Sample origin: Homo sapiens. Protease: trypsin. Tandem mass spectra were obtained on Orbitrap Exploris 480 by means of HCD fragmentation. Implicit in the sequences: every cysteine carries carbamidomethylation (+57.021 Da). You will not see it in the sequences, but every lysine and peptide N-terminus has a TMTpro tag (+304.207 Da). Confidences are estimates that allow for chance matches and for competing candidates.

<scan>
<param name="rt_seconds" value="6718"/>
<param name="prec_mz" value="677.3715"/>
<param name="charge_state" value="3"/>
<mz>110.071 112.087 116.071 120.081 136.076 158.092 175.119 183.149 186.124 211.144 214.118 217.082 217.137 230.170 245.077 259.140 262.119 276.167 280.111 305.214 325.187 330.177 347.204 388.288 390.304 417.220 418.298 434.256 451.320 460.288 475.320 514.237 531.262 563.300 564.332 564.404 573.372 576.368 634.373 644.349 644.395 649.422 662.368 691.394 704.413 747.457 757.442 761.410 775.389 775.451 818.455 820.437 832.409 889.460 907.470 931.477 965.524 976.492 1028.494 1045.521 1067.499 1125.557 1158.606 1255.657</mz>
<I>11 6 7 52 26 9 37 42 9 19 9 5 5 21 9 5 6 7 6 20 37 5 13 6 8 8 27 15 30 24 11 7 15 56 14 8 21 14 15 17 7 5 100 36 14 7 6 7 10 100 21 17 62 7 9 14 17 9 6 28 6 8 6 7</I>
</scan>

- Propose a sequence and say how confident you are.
  EEVLPINVGMLNGGQR
Certainty: secure

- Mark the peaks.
  662.368 → b3
775.451 → b4
832.409 → y8
563.300 → b2
183.149 → internal-LP-CO
325.187 → internal-PIN
175.119 → y1
1045.521 → y10
305.214 → cleaved tag
211.144 → internal-LP
644.349 → y6
434.256 → b1
634.373 → a3
531.262 → y5
931.477 → y9
775.389 → y7
186.124 → internal-NV-CO
158.092 → y1-NH3
214.118 → internal-NV
417.220 → y4
1255.657 → y12
514.237 → y5-NH3
747.457 → a4
112.087 → imm. R-NH3
757.442 → b4-H2O
1028.494 → y10-NH3
1158.606 → y11
Probable co-eluting peptide: LGTDESCFNMILATR, 3+, precursor 678.01. Ions: y2 276.167, y3 347.204, y4 460.288, b2 475.320, y5 573.372, b3 576.368, b4 691.394, y6 704.413, y7 818.455, b5 820.437, b6 907.470, y8 965.524, b7 1067.499, y9 1125.557